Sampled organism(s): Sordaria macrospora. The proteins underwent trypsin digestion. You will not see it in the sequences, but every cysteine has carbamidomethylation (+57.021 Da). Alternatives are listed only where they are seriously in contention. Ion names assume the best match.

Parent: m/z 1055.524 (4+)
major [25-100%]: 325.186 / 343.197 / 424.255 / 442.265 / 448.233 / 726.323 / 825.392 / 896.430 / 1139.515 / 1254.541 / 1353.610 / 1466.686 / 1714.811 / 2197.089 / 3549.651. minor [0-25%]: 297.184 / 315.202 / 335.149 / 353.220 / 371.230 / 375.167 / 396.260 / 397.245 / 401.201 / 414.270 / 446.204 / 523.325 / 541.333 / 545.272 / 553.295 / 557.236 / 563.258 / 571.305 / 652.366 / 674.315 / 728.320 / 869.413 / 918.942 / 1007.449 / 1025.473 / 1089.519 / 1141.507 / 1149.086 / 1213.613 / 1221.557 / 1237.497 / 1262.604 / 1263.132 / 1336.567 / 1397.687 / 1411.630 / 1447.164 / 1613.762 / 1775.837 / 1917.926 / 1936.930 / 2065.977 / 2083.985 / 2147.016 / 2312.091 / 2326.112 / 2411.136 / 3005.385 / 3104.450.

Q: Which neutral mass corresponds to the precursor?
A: 4218.067 Da, where the mass equals 4 times (m/z − 1.00728).

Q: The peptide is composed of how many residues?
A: Peptide length = 38 residues.

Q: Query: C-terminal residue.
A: Arginine, i.e. R.

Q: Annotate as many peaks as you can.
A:
* 315.20 = a4+
* 325.19 = b4-H2O+
* 335.15 = y2+
* 343.20 = b4+
* 371.23 = int(TAVV)
* 375.17 = int(PYN)
* 414.27 = a5+
* 424.26 = b5-H2O+
* 442.27 = b5+
* 446.20 = int(PYNA)
* 448.23 = y3+
* 523.33 = b6-H2O+
* 541.33 = b6+
* 545.27 = int(PYNAV)
* 563.26 = y4+
* 652.37 = b7-H2O+
* 726.32 = y5+
* 825.39 = y6+
* 896.43 = y7+
* 1025.47 = y8+
* 1139.52 = y9+
* 1254.54 = y10+
* 1353.61 = y11+
* 1466.69 = y12+
* 1613.76 = y13+
* 1714.81 = y14+

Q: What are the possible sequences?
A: VATAVVEPYNAVLATHSTLEHSDVTFLVDNEAVYDICR (high, 99%)

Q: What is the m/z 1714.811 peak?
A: m/z 1714.811 = y14+; the last 14 residues (TFLVDNEAVYDICR), charge 1+.

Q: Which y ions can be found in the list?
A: y2, y3, y4, y5, y6, y7, y8, y9, y10, y11, y12, y13 and y14.

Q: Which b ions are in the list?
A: b4, b5 and b6.

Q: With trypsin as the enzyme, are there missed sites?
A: There are none.